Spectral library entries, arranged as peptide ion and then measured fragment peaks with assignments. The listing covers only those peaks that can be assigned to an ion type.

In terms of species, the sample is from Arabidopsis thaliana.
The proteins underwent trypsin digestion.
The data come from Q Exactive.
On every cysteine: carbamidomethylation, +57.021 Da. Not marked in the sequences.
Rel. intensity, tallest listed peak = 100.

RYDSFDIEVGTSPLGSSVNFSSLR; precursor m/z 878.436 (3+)
(1263.673,100) = y12
(1026.456,58) = b8
(1053.534,55) = y10
(1370.625,33) = b12
(784.327,28) = b6
(1125.525,21) = b9
(996.509,17) = y9
(632.339,16) = y12^2+
(1182.544,15) = b10
(897.411,15) = b7
(1508.782,15) = y15
(1166.613,14) = y11
(909.481,11) = y8
(1342.628,10) = a12
(723.378,10) = y6
(1283.593,8) = b11
(1245.656,8) = y12-18
(822.453,7) = y7
(513.728,5) = b8^2+
(1097.532,4) = a9
(609.336,3) = y5
(669.302,3) = b5
(591.776,3) = b10^2+
P(correct): 99%

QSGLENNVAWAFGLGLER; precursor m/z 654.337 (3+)
(791.442,100) = y7
(1048.557,86) = y9
(862.488,61) = y8
(644.372,52) = y6
(1119.593,44) = y10
(474.269,28) = y4
(726.316,26) = b7-17
(743.334,21) = b7
(913.449,14) = b9
(896.420,11) = b9-17
(825.366,11) = b8-17
(587.354,10) = y5
(611.285,9) = b6-18
(515.244,7) = b5
P(correct): 99%

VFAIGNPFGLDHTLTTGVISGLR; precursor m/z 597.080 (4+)
(545.346,100) = y5
(892.496,54) = y17^2+
(318.177,37) = b3
(770.431,35) = y15^2+
(345.221,34) = y3
(978.026,29) = y19^2+
(903.524,29) = y9
(1117.666,28) = y11
(701.440,23) = y7
(1016.610,19) = y10
(761.426,15) = y15-18^2+
(843.959,15) = y16^2+
(602.334,15) = b6
(802.478,15) = y8
(585.304,15) = b6-17
(644.410,12) = y6
(883.478,10) = y17-18^2+
P(correct): 99%